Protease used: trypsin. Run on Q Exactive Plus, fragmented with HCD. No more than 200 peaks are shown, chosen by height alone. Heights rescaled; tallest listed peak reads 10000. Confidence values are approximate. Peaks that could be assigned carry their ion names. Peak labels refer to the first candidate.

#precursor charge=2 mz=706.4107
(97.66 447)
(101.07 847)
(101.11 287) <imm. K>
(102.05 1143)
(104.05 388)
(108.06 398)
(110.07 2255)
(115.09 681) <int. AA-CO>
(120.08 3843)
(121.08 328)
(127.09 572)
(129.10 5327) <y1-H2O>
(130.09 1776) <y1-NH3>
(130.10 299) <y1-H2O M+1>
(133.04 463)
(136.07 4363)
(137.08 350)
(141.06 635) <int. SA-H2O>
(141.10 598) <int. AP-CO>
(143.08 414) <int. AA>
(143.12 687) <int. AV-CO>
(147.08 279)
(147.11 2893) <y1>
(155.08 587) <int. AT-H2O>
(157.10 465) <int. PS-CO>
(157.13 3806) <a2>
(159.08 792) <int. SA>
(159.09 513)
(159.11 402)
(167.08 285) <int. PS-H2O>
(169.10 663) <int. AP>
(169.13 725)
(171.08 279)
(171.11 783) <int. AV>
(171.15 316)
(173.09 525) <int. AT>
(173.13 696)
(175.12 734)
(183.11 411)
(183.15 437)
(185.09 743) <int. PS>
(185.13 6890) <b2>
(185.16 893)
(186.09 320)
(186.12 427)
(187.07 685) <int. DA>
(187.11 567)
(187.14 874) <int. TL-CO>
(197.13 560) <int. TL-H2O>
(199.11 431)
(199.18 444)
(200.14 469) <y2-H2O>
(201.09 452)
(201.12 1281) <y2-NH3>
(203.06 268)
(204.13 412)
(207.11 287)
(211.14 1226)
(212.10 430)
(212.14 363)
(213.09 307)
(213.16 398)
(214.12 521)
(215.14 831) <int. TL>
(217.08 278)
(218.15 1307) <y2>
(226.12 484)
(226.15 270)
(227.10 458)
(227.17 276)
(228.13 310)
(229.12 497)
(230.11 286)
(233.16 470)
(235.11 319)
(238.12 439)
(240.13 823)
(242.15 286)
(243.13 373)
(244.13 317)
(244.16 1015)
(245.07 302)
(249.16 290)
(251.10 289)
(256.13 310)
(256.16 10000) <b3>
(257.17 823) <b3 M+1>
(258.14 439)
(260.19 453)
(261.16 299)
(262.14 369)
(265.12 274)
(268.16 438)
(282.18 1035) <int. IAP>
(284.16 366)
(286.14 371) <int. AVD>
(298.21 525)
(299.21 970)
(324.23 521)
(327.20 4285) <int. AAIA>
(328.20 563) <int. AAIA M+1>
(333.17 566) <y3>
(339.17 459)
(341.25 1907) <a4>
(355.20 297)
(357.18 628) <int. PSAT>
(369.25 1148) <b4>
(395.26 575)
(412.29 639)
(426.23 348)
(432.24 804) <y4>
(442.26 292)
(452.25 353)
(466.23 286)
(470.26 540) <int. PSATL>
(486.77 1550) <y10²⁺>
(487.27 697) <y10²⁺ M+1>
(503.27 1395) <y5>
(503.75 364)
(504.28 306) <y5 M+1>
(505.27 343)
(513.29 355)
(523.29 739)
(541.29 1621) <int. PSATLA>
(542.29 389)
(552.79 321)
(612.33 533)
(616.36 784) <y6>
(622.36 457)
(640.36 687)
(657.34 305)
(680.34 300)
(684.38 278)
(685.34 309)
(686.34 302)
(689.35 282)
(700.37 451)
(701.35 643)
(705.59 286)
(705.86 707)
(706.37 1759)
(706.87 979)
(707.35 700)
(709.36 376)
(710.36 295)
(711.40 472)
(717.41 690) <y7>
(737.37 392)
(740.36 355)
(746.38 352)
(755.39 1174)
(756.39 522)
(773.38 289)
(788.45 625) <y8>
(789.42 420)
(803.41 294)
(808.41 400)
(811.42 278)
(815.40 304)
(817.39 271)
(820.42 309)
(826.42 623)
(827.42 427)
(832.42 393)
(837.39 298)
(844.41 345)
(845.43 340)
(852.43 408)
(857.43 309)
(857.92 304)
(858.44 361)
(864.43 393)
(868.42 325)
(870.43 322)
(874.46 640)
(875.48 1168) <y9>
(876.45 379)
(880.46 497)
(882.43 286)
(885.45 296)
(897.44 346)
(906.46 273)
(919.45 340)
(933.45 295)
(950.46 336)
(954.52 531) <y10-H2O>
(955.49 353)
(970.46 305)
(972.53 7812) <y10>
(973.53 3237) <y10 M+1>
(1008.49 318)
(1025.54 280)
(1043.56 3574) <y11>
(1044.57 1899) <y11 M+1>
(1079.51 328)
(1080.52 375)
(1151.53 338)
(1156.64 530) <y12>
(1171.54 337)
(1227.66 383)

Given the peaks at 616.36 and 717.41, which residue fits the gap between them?
Observed 101.05, residue mass 101.05, matched to threonine (T).

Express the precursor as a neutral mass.
In daltons, 1410.807, from (m/z − 1.00728) × 2.

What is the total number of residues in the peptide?
Number of residues: 15.

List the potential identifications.
LAAIAPSATLAVDAK
Assignment confidence: secure

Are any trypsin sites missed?
No, none.

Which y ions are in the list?
y1, y2, y3, y4, y5, y6, y7, y8, y9, y10, y11 and y12.

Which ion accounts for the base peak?
m/z 256.16 represents b3, namely the first 3 residues (LAA), charge 1+.